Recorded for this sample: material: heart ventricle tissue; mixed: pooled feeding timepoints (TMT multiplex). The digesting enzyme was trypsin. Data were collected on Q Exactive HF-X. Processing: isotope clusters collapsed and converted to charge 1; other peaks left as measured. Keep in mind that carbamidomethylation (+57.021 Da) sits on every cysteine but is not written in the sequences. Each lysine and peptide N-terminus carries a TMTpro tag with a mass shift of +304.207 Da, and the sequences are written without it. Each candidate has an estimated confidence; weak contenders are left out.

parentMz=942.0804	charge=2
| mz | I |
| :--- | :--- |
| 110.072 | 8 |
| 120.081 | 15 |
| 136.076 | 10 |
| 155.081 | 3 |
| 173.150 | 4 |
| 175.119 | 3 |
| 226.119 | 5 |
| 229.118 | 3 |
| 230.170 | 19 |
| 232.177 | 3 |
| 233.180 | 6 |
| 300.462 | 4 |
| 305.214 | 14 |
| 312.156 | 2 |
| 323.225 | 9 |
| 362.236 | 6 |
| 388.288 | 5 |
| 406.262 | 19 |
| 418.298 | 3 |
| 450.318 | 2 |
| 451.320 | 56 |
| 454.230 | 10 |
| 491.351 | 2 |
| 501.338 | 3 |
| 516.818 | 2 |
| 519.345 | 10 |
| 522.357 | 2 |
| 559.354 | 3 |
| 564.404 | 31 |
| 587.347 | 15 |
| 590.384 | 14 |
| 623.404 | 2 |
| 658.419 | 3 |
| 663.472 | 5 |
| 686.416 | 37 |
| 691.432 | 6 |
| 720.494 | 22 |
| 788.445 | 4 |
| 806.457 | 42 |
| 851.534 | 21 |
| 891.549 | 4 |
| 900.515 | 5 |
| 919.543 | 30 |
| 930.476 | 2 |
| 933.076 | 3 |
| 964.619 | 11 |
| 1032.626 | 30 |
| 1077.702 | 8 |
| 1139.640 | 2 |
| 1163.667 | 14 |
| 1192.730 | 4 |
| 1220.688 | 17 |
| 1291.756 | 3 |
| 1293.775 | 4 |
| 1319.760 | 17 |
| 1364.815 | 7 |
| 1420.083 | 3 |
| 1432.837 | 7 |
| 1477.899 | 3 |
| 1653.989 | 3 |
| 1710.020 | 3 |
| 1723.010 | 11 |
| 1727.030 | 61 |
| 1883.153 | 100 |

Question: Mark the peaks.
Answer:
1883.153,precursor
451.320,y1
806.457,b5
564.404,y2
1032.626,b7
919.543,b6
720.494,y4
851.534,y5
406.262,b1
1220.688,b9
1319.760,b10
1163.667,b8
590.384,b3
305.214,whole tag
964.619,y6
519.345,b2
1077.702,y7
1432.837,b11
1364.815,y10
691.432,b4
663.472,y3
1293.775,y9
788.445,b5-H2O
891.549,a6
1192.730,y8
1477.899,y11
933.076,precursor-H2O^2+
501.338,b2-H2O
229.118,internal DI
1291.756,a10
491.351,a2

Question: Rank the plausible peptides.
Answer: TLATDILMGVLK, 0.99

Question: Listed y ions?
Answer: y1, y2, y3, y4, y5, y6, y7, y8, y9, y10 and y11.

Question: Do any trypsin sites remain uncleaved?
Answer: None present.

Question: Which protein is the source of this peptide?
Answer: ATP-dependent RNA helicase DHX15 (DHX15, A0A9F2NR60), residues 235 to 246.